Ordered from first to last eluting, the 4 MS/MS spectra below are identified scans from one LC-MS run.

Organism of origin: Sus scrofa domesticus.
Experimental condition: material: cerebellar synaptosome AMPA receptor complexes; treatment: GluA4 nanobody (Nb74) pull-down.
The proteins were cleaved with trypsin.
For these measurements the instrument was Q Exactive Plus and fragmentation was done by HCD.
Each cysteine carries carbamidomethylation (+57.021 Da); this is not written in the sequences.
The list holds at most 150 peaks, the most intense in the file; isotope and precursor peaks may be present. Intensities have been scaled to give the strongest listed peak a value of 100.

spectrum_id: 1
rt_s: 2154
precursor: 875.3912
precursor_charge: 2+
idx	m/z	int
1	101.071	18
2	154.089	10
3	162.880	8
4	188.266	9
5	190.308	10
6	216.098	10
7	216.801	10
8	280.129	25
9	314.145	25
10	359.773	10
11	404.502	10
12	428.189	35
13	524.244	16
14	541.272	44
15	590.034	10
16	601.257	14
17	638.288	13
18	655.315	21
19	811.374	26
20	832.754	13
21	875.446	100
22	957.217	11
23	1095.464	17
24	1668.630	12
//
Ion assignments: 280.13: y2, 1095.46: y10, 314.15: b3, 428.19: b4, 541.27: b5, 655.32: b6, 524.24: b5-NH3, 638.29: b6-NH3, 216.10: internal-SQ, 601.26: internal-PSSSQN, 101.07: imm Q
First choice: NAQNINPSSSQNSQNF, probability 90%
Mods: none | From protein: Glutamate receptor (GRIA2, A0A4X1U552) | Protein's organism: Sus scrofa | Cleavage: one end was not made by the enzyme

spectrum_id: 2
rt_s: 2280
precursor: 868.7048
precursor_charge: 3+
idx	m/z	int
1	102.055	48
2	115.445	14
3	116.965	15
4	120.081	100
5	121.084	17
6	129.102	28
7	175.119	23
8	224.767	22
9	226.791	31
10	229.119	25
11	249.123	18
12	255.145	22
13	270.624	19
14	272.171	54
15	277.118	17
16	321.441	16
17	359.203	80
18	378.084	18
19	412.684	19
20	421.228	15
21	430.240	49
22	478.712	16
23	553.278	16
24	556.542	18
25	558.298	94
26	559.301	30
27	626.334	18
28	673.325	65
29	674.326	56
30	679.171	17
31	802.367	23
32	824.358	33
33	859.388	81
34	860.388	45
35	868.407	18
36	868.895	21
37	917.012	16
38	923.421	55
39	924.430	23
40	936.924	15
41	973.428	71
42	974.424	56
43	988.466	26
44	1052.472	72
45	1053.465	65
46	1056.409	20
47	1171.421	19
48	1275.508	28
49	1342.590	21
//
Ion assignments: 175.12: y1, 272.17: y2, 359.20: y3, 430.24: y4, 558.30: y6, 673.33: y7, 802.37: y8, 859.39: y9, 973.43: y10, 824.36: b7, 412.68: b7 2+, 923.42: b8, 1052.47: b9, 255.15: y2-NH3, 988.47: b9-CH4SO, 229.12: internal-EV, 249.12: internal-EF-CO, 277.12: internal-EF, 102.06: imm E, 120.08: imm F, 121.08: imm F iso1, 559.30: y6 iso1, 674.33: y7 iso1, 860.39: y9 iso1, 924.43: b8 iso1, 974.42: y10 iso1
First choice: KAYM[+15.9949]QGEVEFEDGENGEDGAASPR at M+2, probability 95%
Mods: oxidation on M4

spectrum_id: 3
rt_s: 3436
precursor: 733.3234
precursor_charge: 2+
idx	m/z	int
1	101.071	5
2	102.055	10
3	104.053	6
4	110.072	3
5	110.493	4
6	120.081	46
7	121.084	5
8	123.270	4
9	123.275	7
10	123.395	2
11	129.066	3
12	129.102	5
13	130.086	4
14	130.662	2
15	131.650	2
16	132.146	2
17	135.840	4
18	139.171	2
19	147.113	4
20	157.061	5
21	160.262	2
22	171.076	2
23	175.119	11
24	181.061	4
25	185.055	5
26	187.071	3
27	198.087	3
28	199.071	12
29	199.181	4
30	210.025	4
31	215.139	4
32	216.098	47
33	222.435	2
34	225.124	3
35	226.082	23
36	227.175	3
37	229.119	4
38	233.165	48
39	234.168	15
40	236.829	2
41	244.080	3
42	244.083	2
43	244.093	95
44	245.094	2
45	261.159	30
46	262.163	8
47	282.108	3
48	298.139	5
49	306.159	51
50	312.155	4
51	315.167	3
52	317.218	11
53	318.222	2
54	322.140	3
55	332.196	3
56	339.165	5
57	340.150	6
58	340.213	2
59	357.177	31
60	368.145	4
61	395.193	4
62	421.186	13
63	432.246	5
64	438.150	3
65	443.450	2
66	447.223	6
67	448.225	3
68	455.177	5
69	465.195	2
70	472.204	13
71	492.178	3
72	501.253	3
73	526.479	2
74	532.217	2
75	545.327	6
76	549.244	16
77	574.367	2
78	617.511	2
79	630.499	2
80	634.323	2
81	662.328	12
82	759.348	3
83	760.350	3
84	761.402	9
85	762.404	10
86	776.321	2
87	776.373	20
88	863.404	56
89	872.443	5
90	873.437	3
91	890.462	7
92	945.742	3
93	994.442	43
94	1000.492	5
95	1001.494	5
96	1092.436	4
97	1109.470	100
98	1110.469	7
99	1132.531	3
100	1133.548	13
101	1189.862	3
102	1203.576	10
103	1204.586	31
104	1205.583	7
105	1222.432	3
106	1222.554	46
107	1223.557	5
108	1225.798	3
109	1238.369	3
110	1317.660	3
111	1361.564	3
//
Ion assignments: 175.12: y1, 306.16: y2, 421.19: y3, 549.24: y4, 662.33: y5, 776.37: y6, 863.40: y7, 994.44: y8, 1109.47: y9, 1222.55: y10, 244.09: b2, 357.18: b3, 472.20: b4, 532.22: y4-NH3, 759.35: y6-NH3, 1092.44: y9-NH3, 226.08: b2-H2O, 339.17: b3-H2O, 340.15: b3-NH3, 455.18: b4-NH3, 216.10: a2, 229.12: internal-ID, 315.17: internal-SNI, 101.07: imm Q, 102.06: imm E, 104.05: imm M, 245.09: b2 iso1, 760.35: y6-NH3 iso1, 1110.47: y9 iso1, 1223.56: y10 iso1
First choice: NEIDMSNIQDMR, probability 99%
Mods: none | Cleavage: one end was not made by the enzyme

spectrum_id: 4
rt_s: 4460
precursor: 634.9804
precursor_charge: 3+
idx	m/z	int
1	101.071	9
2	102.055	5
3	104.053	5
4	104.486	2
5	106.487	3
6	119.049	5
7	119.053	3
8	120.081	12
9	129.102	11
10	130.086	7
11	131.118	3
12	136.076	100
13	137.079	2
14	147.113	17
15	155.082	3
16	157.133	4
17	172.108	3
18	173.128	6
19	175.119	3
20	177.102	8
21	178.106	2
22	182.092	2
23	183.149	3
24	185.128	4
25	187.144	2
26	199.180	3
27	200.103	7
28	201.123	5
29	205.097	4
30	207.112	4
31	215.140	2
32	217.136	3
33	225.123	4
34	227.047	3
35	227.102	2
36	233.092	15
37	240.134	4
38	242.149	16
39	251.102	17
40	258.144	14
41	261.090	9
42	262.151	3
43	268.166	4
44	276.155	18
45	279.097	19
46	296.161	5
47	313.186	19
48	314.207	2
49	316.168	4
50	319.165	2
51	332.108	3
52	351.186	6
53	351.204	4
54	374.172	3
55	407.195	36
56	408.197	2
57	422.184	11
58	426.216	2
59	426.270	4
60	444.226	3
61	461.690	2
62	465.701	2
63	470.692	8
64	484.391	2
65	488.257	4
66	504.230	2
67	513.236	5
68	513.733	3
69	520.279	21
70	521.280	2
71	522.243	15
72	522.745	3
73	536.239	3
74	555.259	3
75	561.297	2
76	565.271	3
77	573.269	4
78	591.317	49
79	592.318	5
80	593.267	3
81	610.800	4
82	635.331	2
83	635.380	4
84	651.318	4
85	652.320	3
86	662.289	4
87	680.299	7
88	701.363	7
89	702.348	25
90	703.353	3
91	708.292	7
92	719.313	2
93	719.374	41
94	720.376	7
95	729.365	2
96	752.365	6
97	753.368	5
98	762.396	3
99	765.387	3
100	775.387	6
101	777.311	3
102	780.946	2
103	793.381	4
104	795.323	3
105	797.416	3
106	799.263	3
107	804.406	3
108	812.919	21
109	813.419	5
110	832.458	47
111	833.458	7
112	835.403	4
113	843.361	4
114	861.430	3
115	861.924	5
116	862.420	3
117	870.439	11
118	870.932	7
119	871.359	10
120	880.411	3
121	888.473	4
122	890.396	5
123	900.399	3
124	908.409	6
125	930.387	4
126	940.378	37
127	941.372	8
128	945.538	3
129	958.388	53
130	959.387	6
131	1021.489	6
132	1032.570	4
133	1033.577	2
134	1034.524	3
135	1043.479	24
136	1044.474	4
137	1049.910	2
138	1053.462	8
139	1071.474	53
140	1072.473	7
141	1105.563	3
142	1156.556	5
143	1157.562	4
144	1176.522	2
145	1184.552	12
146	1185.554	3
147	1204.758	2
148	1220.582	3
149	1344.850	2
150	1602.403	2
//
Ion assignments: 147.11: y1, 276.16: y2, 407.20: y3, 520.28: y4, 591.32: y5, 296.16: y5 2+, 719.37: y6, 832.46: y7, 945.54: y8, 1032.57: y9, 762.40: y13 2+, 812.92: y14 2+, 870.44: y15 2+, 279.10: b2, 708.29: b6, 871.36: b7, 958.39: b8, 1071.47: b9, 536.24: b9 2+, 1184.55: b10, 129.10: y1-H2O, 130.09: y1-NH3, 258.14: y2-H2O, 701.36: y6-H2O, 702.35: y6-NH3, 351.19: y6-H2O 2+, 804.41: y14-NH3 2+, 861.43: y15-H2O 2+, 861.92: y15-NH3 2+, 261.09: b2-H2O, 940.38: b8-H2O, 470.69: b8-H2O 2+, 1053.46: b9-H2O, 251.10: a2, 680.30: a6, 843.36: a7, 1043.48: a9, 1156.56: a10, 157.13: internal-AI-CO, 172.11: internal-QA-CO, 173.13: internal-SI-CO, 185.13: internal-AI, 200.10: internal-QA, 201.12: internal-SI, 242.15: internal-LQ, 313.19: internal-LQA, 314.21: internal-SIL, 316.17: internal-AIM, 332.11: internal-DTD, 374.17: internal-IME, 426.27: internal-ILQA, 444.23: internal-QAIM, 101.07: imm Q, 102.06: imm E, 104.05: imm M, 136.08: imm Y, 137.08: imm Y iso1, 408.20: y3 iso1, 521.28: y4 iso1, 592.32: y5 iso1, 703.35: y6-NH3 iso1, 720.38: y6 iso1, 813.42: y14 2+ iso1, 833.46: y7 iso1, 862.42: y15-NH3 2+ iso1, 959.39: b8 iso1, 1033.58: y9 iso1, 1044.47: a9 iso1, 1072.47: b9 iso1, 1157.56: a10 iso1, 1185.55: b10 iso1
First choice: YDTDRGYSILQAIMEK, probability 99%
Mods: none | Cleavage: one end was not made by the enzyme